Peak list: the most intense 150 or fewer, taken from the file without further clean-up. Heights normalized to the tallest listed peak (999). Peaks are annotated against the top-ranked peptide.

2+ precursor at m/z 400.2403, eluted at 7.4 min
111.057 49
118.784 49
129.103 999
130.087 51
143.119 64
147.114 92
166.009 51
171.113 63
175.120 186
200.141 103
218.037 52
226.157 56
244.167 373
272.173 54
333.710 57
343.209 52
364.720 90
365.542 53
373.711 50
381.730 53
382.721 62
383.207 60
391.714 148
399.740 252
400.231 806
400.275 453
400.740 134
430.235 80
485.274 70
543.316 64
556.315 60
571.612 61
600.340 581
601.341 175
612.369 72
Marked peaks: {"129.103": "y(1)-H2O+", "130.087": "y(1)-NH3+", "147.114": "y(1)+", "200.141": "b(2)+", "226.157": "y(2)-H2O+", "244.167": "y(2)+", "364.720": "y(7)++", "430.235": "y(4)+", "543.316": "y(5)+", "556.315": "b(6)+", "600.340": "y(6)+", "601.341": "y(6)+ M+1"}
Matches:
* AKGLGEPK (confidence 0.99)
Formula: C35H62N10O11
Theoretical neutral mass: 798.4600 Da
Bond coverage: 6 of 7
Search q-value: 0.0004
Measured neutral mass: 798.466 Da
Order not shown by the fragments: G5-E6

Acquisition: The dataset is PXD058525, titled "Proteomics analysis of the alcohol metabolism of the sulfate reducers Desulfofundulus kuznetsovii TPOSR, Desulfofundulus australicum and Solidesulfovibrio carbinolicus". The sample: material: cells; genotype: wild type; treatment: electron donor: methanol; dose: 20 mM; medium: sulfate basal medium with cobalt and vitamin B12; time: mid-exponential phase. Protease used: trypsin. Note that the data were acquired on Orbitrap Exploris 480 with HCD fragmentation.